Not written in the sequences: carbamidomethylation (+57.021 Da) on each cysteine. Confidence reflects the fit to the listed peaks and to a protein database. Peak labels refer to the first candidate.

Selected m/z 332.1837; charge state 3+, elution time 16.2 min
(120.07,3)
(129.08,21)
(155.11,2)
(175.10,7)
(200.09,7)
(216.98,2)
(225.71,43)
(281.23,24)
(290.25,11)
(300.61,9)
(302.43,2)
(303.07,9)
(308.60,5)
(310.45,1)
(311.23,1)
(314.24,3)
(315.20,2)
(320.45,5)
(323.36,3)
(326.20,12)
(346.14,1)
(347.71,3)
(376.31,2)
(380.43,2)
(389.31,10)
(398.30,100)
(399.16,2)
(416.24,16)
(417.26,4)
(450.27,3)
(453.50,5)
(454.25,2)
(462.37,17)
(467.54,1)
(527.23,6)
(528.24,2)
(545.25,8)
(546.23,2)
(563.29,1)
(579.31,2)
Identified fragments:
ion	m/z
imm F	120.07
y1	175.10
b2	200.09
y3++	225.71
y4-H2O++	281.23
y4++	290.25
y2	303.07
precursor-H2O+++	326.20
y5++	347.71
y6-H2O++	389.31
y6++	398.30
b4	416.24
b4 isotope	417.26
y3	450.27
y7++	462.37
b5-H2O	527.23
b5	545.25
b5 isotope	546.23
y4	579.31
Peptide call: AKTDEFKR
How sure: almost certain
Also possible: nothing close
Modifications: none | Elemental formula: C43H71N13O14 | Theoretical neutral mass: 993.5243 Da | Error: +4.9 ppm | Cleavages seen: 7 of 7 | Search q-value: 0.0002 | From protein: Protein translocase subunit SecA 1 (secA1, P9WGP5) | Position in protein: 41-48 | Precursor neutral mass: 993.529 Da | Stretches of unproven order: none

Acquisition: This one is from Mycobacterium tuberculosis variant bovis BCG. Conditions of this sample: strain: BCG; material: membrane vesicles; extract: SDS-PAGE in-gel tryptic digest. Enzymatic digestion was performed using trypsin. The data come from LTQ Orbitrap Velos Pro. Fragment masses are of low resolution, good to about 0.5 m/z.